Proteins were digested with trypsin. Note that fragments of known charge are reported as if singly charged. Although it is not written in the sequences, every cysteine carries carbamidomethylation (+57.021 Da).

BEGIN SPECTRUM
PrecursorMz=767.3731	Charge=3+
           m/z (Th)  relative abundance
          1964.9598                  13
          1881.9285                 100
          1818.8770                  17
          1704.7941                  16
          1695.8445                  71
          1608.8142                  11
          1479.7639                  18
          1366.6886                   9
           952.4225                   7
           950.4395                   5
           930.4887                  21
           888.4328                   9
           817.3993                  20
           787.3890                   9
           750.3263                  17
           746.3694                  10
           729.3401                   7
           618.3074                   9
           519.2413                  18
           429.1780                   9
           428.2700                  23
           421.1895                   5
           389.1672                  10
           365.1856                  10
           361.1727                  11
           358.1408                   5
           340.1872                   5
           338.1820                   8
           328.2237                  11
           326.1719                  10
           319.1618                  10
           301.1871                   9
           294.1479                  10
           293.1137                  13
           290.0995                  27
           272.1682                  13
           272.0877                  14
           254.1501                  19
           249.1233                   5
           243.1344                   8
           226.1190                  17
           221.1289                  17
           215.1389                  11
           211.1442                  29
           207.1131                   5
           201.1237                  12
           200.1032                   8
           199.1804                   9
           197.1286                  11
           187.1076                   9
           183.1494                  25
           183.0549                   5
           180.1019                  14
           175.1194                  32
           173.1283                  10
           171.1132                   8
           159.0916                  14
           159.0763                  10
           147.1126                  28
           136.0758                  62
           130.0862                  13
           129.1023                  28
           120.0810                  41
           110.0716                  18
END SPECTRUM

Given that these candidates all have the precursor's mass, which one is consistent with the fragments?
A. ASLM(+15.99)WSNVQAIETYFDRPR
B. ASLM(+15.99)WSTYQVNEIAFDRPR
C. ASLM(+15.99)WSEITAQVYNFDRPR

Option: C; peptide: ASLM(+15.99)WSEITAQVYNFDRPR. Ion types: b and y; matched: 7 for A, 7 for B and 9 for C.

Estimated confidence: 99%
Marked peaks:
175.1194: y1
272.1682: y2
428.2700: y3
1366.6886: y11
1479.7639: y12
1608.8142: y13
1695.8445: y14
1881.9285: y15
159.0763: b2
787.3890: y6-NH3
950.4395: y7-NH3
1964.9598: y16-CH4SO
254.1501: b3-H2O
173.1283: int. SL-CO
197.1286: int. IT-H2O
200.1032: int. AQ
201.1237: int. SL
215.1389: int. IT
243.1344: int. EI
120.0810: immonium F
136.0758: immonium Y
159.0916: immonium W